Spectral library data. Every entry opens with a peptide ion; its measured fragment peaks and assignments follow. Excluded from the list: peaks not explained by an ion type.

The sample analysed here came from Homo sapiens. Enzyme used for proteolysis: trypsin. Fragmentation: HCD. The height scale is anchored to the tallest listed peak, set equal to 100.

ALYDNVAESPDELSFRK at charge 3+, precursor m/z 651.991
120.08 11 imm. F
129.10 13 y1-H2O
136.08 81 imm. Y
147.11 9 y1
157.13 100 a2
171.11 6 internal VA
185.13 42 b2
186.12 12 internal NV-CO
201.09 10 internal AE
214.12 10 internal NV
230.08 17 internal DN
251.10 6 internal YD-CO
279.10 16 internal YD
329.15 12 internal DNV
393.14 22 internal YDN
400.18 6 internal DNVA
492.21 7 internal YDNV
496.26 25 y8^2
537.31 14 y4
539.78 29 y9^2
595.29 7 y10-H2O^2
604.30 7 y10^2
639.82 50 y11^2
689.35 14 y12^2
746.38 26 y13^2
779.44 13 y6
803.89 27 y14^2
885.42 40 y15^2
991.52 31 y8
1078.55 27 y9
1207.60 16 y10
1278.63 22 y11
Chance of being right: 0.99

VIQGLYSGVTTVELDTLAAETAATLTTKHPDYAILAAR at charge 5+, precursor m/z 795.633
136.08 75 imm. Y
173.13 22 internal VT-CO
185.17 66 a2
201.13 26 internal VT
213.16 34 b2
215.14 22 internal TL
229.12 27 internal VE
312.16 23 internal TVE-H2O
330.17 27 internal TVE
341.22 22 b3
398.24 18 b4
511.33 25 b5
729.06 17 y21^3
729.40 33 y21^3 M+1
777.47 19 y7
800.44 21 y23^3
818.45 21 b8
835.97 22 y15^2
838.79 23 y24^3
871.49 35 y16^2
876.48 19 y25^3
907.01 27 y17^2
907.51 39 y17^2 M+1
917.52 25 b9
919.50 23 y26^3
957.53 46 y18^2
989.55 60 y9
1022.06 48 y19^2
1057.58 89 y20^2
1093.09 100 y21^2
1126.61 44 y10
1149.64 25 y22^2
Chance of being right: 0.99